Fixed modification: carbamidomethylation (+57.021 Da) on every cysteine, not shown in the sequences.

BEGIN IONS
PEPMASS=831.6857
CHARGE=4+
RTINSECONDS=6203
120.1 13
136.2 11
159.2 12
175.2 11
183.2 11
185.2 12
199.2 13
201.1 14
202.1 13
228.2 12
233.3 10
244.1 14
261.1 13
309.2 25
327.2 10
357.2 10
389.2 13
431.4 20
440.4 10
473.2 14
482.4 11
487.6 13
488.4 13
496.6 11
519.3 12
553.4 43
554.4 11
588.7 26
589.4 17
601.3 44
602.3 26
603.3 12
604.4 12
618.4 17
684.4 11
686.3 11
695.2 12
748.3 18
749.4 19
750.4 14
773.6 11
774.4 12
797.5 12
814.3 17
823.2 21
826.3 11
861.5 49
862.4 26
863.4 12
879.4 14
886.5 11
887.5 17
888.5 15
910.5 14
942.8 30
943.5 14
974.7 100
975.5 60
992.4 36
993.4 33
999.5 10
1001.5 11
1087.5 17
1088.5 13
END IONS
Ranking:
#1 FIGM[Oxidation]TEPSIIAAEPPNPLVNELIIM[Oxidation]PDIEK [90%]
Mods: oxidation on M4 and oxidation on M25; Mass error: +1.7 ppm; Explained intensity: 36%; Cleavages seen: 10 of 29; Order not shown by the fragments: F1-I2, G3-E6, P7-S8, A11-E21, P26-D27, I28-K30
Ion assignments:
imm F: 120.1
a2 or b4^2: 233.3
b2: 261.1
y3: 389.2
b10^2: 553.4
y5: 601.3
b6: 695.2
y6: 748.3
y7: 861.5
y7 M+1: 862.4
b8: 879.4
y17^2 or y8: 974.7
b9: 992.4
y9: 1087.5
y9 M+1: 1088.5

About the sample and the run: Taxonomy: Salmonella phage SPN3US. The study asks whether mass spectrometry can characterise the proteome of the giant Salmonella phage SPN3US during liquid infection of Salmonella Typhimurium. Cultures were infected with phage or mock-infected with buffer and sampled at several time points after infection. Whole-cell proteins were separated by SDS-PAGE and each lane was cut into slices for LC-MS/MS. Experimental condition: material: cells; medium: M9CA medium with glucose. Digestion was done with trypsin. MS/MS acquired on Orbitrap Fusion Lumos. Fragment m/z values are accurate only to about 0.5.